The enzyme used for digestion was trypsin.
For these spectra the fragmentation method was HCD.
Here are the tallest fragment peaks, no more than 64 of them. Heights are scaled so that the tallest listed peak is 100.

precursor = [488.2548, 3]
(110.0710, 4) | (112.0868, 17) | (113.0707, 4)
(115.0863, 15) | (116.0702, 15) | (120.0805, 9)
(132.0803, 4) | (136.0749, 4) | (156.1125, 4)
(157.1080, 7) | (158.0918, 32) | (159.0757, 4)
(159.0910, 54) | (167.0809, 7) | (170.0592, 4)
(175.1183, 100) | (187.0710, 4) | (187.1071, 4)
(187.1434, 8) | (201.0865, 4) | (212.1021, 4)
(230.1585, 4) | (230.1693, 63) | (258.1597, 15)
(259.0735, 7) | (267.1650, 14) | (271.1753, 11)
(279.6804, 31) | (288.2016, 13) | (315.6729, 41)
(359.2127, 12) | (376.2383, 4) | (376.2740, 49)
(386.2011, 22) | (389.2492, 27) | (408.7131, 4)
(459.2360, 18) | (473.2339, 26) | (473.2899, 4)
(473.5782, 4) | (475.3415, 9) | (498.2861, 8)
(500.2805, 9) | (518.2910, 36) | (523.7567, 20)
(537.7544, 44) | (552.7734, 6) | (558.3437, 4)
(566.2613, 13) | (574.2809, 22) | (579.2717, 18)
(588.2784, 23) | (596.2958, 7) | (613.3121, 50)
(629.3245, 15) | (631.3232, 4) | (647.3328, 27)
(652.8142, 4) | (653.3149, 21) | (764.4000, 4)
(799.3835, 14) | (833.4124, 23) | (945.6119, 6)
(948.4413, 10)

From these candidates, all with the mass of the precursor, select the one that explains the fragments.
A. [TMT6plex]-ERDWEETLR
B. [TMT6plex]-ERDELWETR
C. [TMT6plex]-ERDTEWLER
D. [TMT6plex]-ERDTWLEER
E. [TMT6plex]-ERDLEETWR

Chosen: A ([TMT6plex]-ERDWEETLR). Tally of matched b and y ions: 15 for A, 7 for B, 8 for C, 8 for D and 7 for E.

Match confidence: 0.99
Fragment annotation:
* 175.12 = y1
* 288.20 = y2
* 389.25 = y3
* 518.29 = y4
* 647.33 = y5
* 833.41 = y6
* 948.44 = y7
* 552.77 = y8++
* 359.21 = b1
* 258.16 = b2++
* 315.67 = b3++
* 408.71 = b4++
* 473.23 = b5++
* 537.75 = b6++
* 588.28 = b7++
* 157.11 = y1-H2O
* 158.09 = y1-NH3
* 271.18 = y2-NH3
* 500.28 = y4-H2O
* 629.32 = y5-H2O
* 498.29 = b2-NH3
* 613.31 = b3-NH3
* 799.38 = b4-NH3
* 579.27 = b7-H2O++
* 112.09 = imm(R-NH3)
* 159.09 = imm(W)
* 230.17 = tag ion